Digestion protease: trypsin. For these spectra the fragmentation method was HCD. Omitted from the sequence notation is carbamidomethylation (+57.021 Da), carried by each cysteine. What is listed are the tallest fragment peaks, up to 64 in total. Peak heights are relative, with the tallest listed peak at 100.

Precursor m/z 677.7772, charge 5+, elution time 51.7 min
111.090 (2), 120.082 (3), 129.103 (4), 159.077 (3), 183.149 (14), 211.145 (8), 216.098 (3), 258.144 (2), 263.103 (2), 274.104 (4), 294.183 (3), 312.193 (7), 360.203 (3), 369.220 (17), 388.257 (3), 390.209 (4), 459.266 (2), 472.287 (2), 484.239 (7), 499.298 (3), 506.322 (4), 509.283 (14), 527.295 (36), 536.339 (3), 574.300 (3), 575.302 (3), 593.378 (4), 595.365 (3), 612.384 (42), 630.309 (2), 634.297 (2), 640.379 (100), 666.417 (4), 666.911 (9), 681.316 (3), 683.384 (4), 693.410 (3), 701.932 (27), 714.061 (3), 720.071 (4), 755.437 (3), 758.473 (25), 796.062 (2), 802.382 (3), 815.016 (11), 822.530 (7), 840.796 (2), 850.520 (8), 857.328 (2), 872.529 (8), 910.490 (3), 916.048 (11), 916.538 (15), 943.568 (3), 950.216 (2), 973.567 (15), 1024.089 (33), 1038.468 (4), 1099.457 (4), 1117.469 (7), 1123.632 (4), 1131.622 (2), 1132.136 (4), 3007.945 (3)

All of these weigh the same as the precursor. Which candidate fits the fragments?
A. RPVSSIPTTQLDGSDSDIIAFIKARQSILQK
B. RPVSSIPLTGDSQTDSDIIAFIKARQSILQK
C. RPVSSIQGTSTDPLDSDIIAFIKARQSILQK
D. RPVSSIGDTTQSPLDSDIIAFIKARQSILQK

Option B: RPVSSIPLTGDSQTDSDIIAFIKARQSILQK.

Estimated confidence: firm
Assigned peaks:
immonium F 120.082
y1-H2O+ 129.103
internal-TG 159.077
internal-IP-CO 183.149
internal-IP 211.145
internal-SQ 216.098
y2-NH3+ 258.144
internal-TGD 274.104
internal-PLT-H2O 294.183
internal-PLT 312.193
b7++ 369.220
y3+ 388.257
y8++ 472.287
internal-PLTGD 484.239
a5+ 499.298
b5-H2O+ 509.283
b5+ 527.295
y9++ 536.339
a6+ 612.384
b6+ 640.379
y11++ 666.417
y12-NH3++ 693.410
y12++ 701.932
y13++ 758.473
y14++ 815.016
b8+ 850.520
y7+ 872.529
y16++ 916.048
y8+ 943.568
y17++ 973.567
y18++ 1024.089
b11+ 1123.632
y20++ 1131.622